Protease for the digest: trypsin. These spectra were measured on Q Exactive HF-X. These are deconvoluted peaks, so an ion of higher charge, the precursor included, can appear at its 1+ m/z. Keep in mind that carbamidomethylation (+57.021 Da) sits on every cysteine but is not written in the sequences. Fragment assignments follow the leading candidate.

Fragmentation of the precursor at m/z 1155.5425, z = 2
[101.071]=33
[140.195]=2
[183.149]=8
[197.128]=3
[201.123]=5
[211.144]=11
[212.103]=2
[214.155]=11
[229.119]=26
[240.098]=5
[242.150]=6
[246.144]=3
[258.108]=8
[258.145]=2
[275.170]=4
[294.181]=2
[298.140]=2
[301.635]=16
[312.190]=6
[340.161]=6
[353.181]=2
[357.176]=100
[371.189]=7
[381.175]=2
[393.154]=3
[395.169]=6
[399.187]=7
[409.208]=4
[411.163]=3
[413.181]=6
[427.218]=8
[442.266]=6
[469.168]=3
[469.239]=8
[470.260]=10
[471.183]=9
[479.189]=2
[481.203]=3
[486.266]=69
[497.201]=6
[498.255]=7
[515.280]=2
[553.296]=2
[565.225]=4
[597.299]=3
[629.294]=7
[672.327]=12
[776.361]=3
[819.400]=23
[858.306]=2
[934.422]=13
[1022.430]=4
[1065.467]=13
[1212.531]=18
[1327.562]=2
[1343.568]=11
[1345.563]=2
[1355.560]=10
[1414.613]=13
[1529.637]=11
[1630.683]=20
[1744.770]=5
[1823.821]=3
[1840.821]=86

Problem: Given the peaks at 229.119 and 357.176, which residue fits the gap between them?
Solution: Observed 128.057, residue mass 128.059, matched to glutamine (Q).

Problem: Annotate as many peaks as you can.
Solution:
- Imm-Q, 101.071
- internal LP-CO, 183.149
- a2, 201.123
- internal LP, 211.144
- internal PN, 212.103
- internal QL-CO, 214.155
- b2, 229.119
- internal EQ-H2O, 240.098
- internal QL, 242.150
- internal EQ, 258.108
- y2-NH3, 258.145
- y2, 275.170
- internal PLT-H2O, 294.181
- internal PLT, 312.190
- internal PNQ, 340.161
- internal EQL-H2O, 353.181
- b3, 357.176
- internal EQL, 371.189
- internal PLTD, 427.218
- a4, 442.266
- y4-NH3, 469.239
- b4, 470.260
- y4, 486.266
- internal PLTDA, 498.255
- y5-H2O, 597.299
- internal PLTDAM, 629.294
- y6, 672.327
- y7, 819.400
- y8, 934.422
- y9, 1065.467
- y10, 1212.531
- y11, 1343.568
- y12, 1414.613
- y13, 1529.637
- y14, 1630.683
- y16, 1840.821

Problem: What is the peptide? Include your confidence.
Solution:
* VEQLPLTDAMFMDFGEPNQK: 99%

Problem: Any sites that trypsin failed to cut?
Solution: Missed cleavages: none.

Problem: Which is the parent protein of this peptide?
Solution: Fibrillar collagen NC1 domain-containing protein (XELAEV_18042426mg, A0A974H606), residues 1842 to 1861; number of other genes with the same peptide: 1.

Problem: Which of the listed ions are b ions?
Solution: b2, b3 and b4.

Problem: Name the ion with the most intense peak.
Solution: Identity of m/z 357.176: b3 - the first 3 residues (VEQ), charge 1+.